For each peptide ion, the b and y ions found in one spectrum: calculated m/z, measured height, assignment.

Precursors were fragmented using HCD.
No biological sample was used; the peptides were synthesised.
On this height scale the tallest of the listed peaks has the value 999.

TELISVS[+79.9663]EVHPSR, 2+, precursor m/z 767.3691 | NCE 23
<peaks>
175.119[100] = y1
231.098[260] = b2
344.182[659] = b3
359.204[999] = y3
457.266[280] = b4
496.263[480] = y4
539.240[150] = y9++
544.298[110] = b5
595.331[80] = y5
595.782[190] = y10++
652.324[569] = y11++
724.374[140] = y6
891.372[400] = y7
990.440[140] = y8
1038.475[110] = b9
1077.472[589] = y9
1175.534[619] = b10
1190.557[140] = y10
</peaks>

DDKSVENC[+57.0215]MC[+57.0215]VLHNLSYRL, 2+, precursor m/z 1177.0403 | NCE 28
<peaks>
288.203[143] = y2
359.156[71] = b3
446.188[178] = b4
451.266[178] = y3
538.298[464] = y4
545.257[143] = b5
651.382[214] = y5
674.299[178] = b6
765.425[642] = y6
788.342[107] = b7
840.394[71] = y13++
902.484[856] = y7
904.916[107] = y14++
948.373[36] = b8
954.450[107] = y15++
997.966[535] = y16++
1015.568[500] = y8
1062.013[999] = y17++
1079.413[71] = b9
1111.493[357] = b18++
1114.637[143] = y9
1119.527[678] = y18++
1239.444[71] = b10
1274.667[214] = y10
1338.512[107] = b11
1405.708[71] = y11
1451.596[71] = b12
</peaks>

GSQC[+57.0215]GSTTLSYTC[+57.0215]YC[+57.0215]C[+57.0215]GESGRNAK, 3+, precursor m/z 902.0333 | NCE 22
<peaks>
145.061[42] = b2
273.119[69] = b3
433.150[166] = b4
489.725[28] = y9++
490.171[55] = b5
569.740[28] = y10++
577.203[42] = b6
632.347[28] = y6
651.272[28] = y11++
678.251[28] = b7
731.287[69] = y12++
779.299[14] = b8
781.811[125] = y13++
863.343[153] = y14++
892.383[28] = b9
906.859[416] = y15++
963.401[319] = y16++
1013.924[402] = y17++
1064.448[416] = y18++
1107.964[319] = y19++
1136.475[999] = y20++
1216.490[930] = y21++
1280.520[42] = y22++
1301.536[14] = y11
1461.567[14] = y12
1562.615[14] = y13
</peaks>

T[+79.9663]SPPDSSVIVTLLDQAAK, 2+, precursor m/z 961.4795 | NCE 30
<peaks>
147.113[20] = y1
417.246[30] = y4
532.273[30] = y5
645.357[30] = y6
758.441[20] = y7
778.930[10] = y15++
827.457[999] = y16++
859.488[70] = y8
870.973[20] = y17++
958.557[90] = y9
1071.641[90] = y10
1170.709[40] = y11
1257.741[40] = y12
1344.773[20] = y13
1459.800[10] = y14
1556.853[90] = y15
</peaks>

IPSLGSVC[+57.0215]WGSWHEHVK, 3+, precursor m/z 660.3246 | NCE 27
<peaks>
147.113[152] = y1
211.144[239] = b2
246.181[43] = y2
298.176[152] = b3
325.174[43] = y5++
383.240[43] = y3
418.214[22] = y6++
512.283[43] = y4
649.342[152] = y5
663.296[130] = y10++
712.830[87] = y11++
756.346[130] = y12++
784.857[608] = y13++
814.413[43] = b8
835.421[87] = y6
841.399[413] = y14++
867.396[87] = b15++
884.915[999] = y15++
916.930[22] = b16++
922.453[43] = y7
933.441[565] = y16++
979.474[174] = y8
1165.554[87] = y9
1325.584[87] = y10
</peaks>

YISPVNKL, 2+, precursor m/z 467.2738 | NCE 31
<peaks>
132.102[80] = y1
260.197[230] = y2
277.155[360] = b2
285.684[180] = y5++
364.187[80] = b3
374.240[420] = y3
473.308[100] = y4
570.361[420] = y5
657.393[999] = y6
770.477[60] = y7
</peaks>

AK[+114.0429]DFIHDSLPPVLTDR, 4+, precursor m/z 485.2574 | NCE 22
<peaks>
175.119[30] = y1
252.642[70] = y4++
290.146[30] = y2
350.703[10] = y6++
391.194[310] = y3
399.229[70] = y7++
413.544[160] = b10+++
445.895[50] = b11+++
478.917[10] = b12+++
504.278[669] = y4
514.743[60] = b8++
571.285[999] = b9++
603.346[140] = y5
619.812[340] = b10++
668.338[80] = b11++
700.399[120] = y6
717.872[190] = b12++
1141.564[40] = b9
</peaks>

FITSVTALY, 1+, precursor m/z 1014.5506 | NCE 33
<peaks>
182.081[40] = y1
261.160[999] = b2
295.165[200] = y2
362.207[519] = b3
366.202[10] = y3
449.239[190] = b4
467.250[30] = y4
548.308[90] = b5
649.356[100] = b6
720.393[120] = b7
833.477[30] = b8
</peaks>

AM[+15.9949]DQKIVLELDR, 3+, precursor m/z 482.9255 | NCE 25
<peaks>
175.119[110] = y1
219.080[90] = b2
290.146[80] = y2
295.634[30] = b5++
323.182[120] = y5++
334.107[50] = b3
352.176[100] = b6++
372.716[30] = y6++
401.710[110] = b7++
403.230[320] = y3
458.252[40] = b8++
462.165[70] = b4
493.306[50] = y8++
522.773[20] = b9++
532.273[719] = y4
557.335[70] = y9++
590.260[190] = b5
614.848[430] = y10++
645.357[999] = y5
688.366[120] = y11++
703.344[440] = b6
744.425[320] = y6
802.413[250] = b7
857.509[80] = y7
915.497[30] = b8
985.604[20] = y8
</peaks>

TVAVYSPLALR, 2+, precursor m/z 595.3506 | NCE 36
<peaks>
175.119[150] = y1
201.123[549] = b2
272.160[509] = b3
285.192[30] = y5++
288.203[30] = y2
359.240[30] = y3
371.229[60] = b4
472.324[10] = y4
569.377[999] = y5
656.409[260] = y6
819.472[490] = y7
918.541[190] = y8
989.578[649] = y9
</peaks>

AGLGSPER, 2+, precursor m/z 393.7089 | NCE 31
<peaks>
129.066[40] = b2
175.119[150] = y1
242.150[20] = b3
304.162[10] = y2
401.214[220] = y3
488.246[160] = y4
545.268[999] = y5
658.352[90] = y6
715.373[130] = y7
</peaks>